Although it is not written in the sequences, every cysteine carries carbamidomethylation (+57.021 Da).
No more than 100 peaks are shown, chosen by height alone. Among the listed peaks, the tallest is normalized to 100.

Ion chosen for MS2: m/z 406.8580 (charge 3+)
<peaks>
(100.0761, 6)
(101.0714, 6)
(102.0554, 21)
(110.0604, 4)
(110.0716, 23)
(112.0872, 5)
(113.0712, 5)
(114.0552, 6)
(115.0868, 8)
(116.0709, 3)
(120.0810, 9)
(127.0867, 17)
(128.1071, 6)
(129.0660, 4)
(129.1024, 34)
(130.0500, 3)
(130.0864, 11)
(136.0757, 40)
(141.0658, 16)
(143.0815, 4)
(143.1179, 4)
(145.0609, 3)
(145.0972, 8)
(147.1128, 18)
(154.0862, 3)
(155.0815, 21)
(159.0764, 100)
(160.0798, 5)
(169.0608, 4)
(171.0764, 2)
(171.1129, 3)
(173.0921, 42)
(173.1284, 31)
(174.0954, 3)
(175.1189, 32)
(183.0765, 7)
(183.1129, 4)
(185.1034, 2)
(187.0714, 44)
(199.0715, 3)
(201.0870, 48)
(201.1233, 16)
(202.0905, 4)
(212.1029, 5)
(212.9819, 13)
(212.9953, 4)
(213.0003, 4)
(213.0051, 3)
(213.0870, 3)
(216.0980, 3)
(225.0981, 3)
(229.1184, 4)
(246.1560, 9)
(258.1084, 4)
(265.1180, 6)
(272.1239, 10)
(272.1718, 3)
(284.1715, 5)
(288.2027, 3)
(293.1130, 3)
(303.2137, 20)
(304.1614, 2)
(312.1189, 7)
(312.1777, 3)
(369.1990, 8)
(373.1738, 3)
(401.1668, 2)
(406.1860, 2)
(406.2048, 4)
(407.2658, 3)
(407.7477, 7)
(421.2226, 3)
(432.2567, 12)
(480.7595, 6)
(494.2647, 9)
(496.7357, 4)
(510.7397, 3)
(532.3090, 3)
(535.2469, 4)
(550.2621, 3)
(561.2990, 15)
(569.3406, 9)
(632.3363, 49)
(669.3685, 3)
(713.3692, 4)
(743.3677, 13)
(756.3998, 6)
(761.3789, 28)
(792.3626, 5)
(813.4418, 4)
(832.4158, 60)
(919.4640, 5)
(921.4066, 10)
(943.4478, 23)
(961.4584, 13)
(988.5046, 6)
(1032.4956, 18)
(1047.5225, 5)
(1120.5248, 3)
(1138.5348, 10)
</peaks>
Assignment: DAAEAEAEEKR (99%)
Modified residues: none; Mass error: -0.2 ppm; Order taken from the database: D1-A2
Identified fragments:
immonium E: 102.0554
immonium R-NH3: 112.0872
a2: 159.0764
a2+i: 160.0798
b2-H2O: 169.0608
y1: 175.1189
b2: 187.0714
b3: 258.1084
AAE internal: 272.1239
y2: 303.2137
AEAE internal: 401.1668
y3: 432.2567
y4: 561.2990
y5: 632.3363
y6-H2O: 743.3677
y6: 761.3789
y7: 832.4158
y8-H2O: 943.4478
y8: 961.4584
y9: 1032.4956

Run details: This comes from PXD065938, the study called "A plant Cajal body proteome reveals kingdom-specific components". Organism(s): Nicotiana benthamiana. Sample details: material: leaf; extract: streptavidin-enriched biotinylated proteins; treatment: biotin labelling; method: Q Exactive HF, top7; pooled peak list. Proteins were proteolysed with trypsin. Fragment m/z values are singly charged equivalents where a charge could be assigned, and as recorded otherwise.